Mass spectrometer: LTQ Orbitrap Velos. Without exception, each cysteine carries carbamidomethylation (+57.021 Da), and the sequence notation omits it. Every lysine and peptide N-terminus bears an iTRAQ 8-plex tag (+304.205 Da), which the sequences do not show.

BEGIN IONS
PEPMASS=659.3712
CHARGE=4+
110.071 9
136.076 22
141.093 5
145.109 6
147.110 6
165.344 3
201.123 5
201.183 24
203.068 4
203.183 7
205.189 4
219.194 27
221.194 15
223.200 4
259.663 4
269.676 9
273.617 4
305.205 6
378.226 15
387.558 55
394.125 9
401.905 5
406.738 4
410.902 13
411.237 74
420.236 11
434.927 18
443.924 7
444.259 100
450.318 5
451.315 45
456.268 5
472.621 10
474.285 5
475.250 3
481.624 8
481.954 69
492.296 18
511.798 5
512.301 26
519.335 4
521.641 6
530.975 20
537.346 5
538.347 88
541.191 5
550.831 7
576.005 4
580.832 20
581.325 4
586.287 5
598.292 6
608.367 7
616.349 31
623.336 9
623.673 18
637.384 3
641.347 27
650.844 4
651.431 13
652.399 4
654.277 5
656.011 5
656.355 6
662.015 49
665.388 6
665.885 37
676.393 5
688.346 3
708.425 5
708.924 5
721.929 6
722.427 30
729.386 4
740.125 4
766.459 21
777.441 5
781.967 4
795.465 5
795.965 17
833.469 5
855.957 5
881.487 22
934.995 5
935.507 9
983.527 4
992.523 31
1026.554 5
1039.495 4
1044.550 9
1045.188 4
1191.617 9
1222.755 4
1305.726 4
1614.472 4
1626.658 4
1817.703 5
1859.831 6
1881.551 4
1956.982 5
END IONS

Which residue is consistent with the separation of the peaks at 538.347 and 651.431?
Observed 113.084, residue mass 113.084, matched to leucine or isoleucine (L/I).

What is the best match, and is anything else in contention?
DNGKHAVIFYDDLSK
Certainty: confident
Runners-up: none close

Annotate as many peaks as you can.
110.071 -> imm(H); 136.076 -> imm(Y); 201.123 -> int. LS; 269.676 -> y2^2; 387.558 -> b5^3; 394.125 -> int. YDD; 411.237 -> b6^3; 420.236 -> b1; 444.259 -> b7^3; 451.315 -> y1; 481.954 -> b8^3; 511.798 -> y12^4; 512.301 -> b4^2; 530.975 -> b9^3; 538.347 -> y2; 541.191 -> int. FYDD; 580.832 -> b5^2; 581.325 -> b5^2 13C; 616.349 -> b6^2; 623.673 -> b11^3; 651.431 -> y3; 662.015 -> b12^3; 665.885 -> b7^2; 722.427 -> b8^2; 729.386 -> y10-17^2; 766.459 -> y4; 795.965 -> b9^2; 881.487 -> y5; 934.995 -> b11^2; 935.507 -> b11^2 13C; 992.523 -> b12^2; 1044.550 -> y6; 1191.617 -> y7